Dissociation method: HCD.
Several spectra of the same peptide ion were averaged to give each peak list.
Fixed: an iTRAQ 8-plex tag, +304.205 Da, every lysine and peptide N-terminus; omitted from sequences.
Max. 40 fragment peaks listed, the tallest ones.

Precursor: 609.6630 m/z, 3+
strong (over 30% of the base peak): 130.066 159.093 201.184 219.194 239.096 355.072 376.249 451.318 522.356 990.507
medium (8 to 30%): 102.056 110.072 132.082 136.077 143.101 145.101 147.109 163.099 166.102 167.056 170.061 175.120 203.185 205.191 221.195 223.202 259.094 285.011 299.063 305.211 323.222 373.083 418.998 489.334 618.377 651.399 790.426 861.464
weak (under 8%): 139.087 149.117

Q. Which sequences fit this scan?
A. ALEGDAEWEAK
Confidence: very high, 99%

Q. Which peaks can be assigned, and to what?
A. y1 at 451.32; y2 at 522.36; y3 at 651.40; b1 at 376.25; b2 at 489.33; b3 at 618.38; b5 at 790.43; b6 at 861.46; b7 at 990.51; Imm-E at 102.06; Imm-W at 159.09; intact tag at 305.21

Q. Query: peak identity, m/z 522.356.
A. m/z 522.356 represents y2, namely the last 2 residues (AK), charge 1+.

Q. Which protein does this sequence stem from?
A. Elongation factor Tu 2 (tufB, P0CE48), residues 178 to 188 (other genes whose proteins hold it: 1).

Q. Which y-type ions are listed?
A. y1, y2 and y3.

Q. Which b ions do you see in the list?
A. b1, b2, b3, b5, b6 and b7.